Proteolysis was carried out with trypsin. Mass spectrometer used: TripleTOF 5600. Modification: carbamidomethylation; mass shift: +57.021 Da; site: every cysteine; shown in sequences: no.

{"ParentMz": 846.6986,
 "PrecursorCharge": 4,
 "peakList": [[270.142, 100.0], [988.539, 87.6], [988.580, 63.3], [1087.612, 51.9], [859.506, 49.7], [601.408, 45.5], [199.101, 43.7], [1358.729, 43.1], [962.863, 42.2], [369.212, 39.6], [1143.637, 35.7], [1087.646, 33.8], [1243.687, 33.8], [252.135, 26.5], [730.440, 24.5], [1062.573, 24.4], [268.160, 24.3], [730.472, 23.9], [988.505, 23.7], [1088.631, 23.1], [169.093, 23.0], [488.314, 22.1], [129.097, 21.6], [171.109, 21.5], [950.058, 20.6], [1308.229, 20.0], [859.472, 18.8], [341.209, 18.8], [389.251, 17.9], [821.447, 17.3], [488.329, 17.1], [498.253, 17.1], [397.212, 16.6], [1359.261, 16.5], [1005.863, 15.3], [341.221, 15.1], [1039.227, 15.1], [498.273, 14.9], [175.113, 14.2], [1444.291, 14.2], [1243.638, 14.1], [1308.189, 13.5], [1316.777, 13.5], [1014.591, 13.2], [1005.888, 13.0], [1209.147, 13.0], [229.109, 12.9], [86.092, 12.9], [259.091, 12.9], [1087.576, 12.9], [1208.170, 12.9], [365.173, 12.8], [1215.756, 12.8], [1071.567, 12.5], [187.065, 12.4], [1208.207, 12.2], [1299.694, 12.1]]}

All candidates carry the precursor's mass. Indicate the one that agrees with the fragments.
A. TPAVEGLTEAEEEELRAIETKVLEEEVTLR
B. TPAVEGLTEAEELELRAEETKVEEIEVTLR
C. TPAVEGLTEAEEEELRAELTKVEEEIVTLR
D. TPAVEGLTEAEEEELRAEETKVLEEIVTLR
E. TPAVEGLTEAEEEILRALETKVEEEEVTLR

C
Matching the b and y ions to the spectrum gives 13 for A, 13 for B, 16 for C, 14 for D and 10 for E.

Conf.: firm, 99%
Peak labels: 270.142 (b3), 988.539 (y8), 1087.612 (y9), 601.408 (y5), 369.212 (b4), 252.135 (b3-H2O), 730.440 (y6), 1062.573 (y28+++), 488.314 (y4), 950.058 (y16++), 859.472 (y7), 389.251 (y3), 498.253 (b5), 397.212 (int PAVE), 1005.863 (y26+++), 341.221 (a4), 1243.638 (y21++), 1308.189 (y22++), 1014.591 (y17++), 1299.694 (y11-NH3)